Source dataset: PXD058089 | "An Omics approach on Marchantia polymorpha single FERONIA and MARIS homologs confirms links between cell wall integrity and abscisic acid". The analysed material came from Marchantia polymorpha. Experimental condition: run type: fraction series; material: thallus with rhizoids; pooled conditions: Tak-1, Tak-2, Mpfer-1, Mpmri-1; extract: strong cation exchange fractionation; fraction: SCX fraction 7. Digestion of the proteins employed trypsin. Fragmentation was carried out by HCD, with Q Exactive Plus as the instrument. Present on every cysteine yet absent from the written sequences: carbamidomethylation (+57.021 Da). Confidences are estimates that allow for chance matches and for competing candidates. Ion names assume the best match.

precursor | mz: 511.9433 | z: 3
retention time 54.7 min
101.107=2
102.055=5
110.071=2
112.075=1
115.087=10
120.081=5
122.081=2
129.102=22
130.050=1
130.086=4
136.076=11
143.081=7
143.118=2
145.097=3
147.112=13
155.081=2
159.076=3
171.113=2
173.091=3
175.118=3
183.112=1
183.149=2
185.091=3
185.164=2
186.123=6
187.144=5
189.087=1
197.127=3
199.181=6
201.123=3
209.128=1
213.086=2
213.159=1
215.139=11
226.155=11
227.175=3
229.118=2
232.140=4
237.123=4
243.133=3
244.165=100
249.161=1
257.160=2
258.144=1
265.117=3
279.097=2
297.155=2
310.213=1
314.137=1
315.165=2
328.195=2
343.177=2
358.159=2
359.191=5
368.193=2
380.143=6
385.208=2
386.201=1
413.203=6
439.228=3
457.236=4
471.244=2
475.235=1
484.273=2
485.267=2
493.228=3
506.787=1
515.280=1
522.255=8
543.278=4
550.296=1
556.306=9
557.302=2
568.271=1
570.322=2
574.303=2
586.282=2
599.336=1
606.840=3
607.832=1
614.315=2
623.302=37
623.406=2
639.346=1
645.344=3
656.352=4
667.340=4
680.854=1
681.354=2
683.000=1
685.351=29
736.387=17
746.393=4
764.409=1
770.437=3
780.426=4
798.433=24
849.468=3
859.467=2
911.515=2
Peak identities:
immonium K 101.107
immonium E 102.055
a2 115.087
y1-H2O 129.102
y1-NH3 130.086
immonium Y 136.076
b2 143.081
y1 147.112
internal DP-CO 185.091
internal GK 186.123
internal IT-CO 187.144
internal IT-H2O 197.127
internal II-CO 199.181
internal EV-CO 201.123
internal DP 213.086
internal IT 215.139
y2-H2O 226.155
internal II 227.175
internal EV 229.118
internal TY-CO 237.123
internal EI 243.133
y2 244.165
internal AGK 257.160
internal KE 258.144
internal TY 265.117
internal YD 279.097
internal GKE-H2O 297.155
internal GKE 315.165
b4 328.195
b7 2+ 343.177
internal EVE 358.159
y3 359.191
internal TYD 380.143
internal AGKE 386.201
b5-H2O 439.228
b5 457.236
internal EVEI 471.244
internal ITYD 493.228
b10 2+ 506.787
y4 522.255
b6 556.306
y5 623.302
b7-H2O 667.340
b7 685.351
y6 736.387
a8 770.437
b8-H2O 780.426
b8 798.433
y7 849.468
b9 911.515
Call: AAGKEVEIITYDPK (high)
Modifications: none
Calculated monoisotopic mass: 1532.8086 Da
Share of listed intensity explained: 80%
Bond coverage: 11 of 13
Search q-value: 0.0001
Observed mass: 1532.808 Da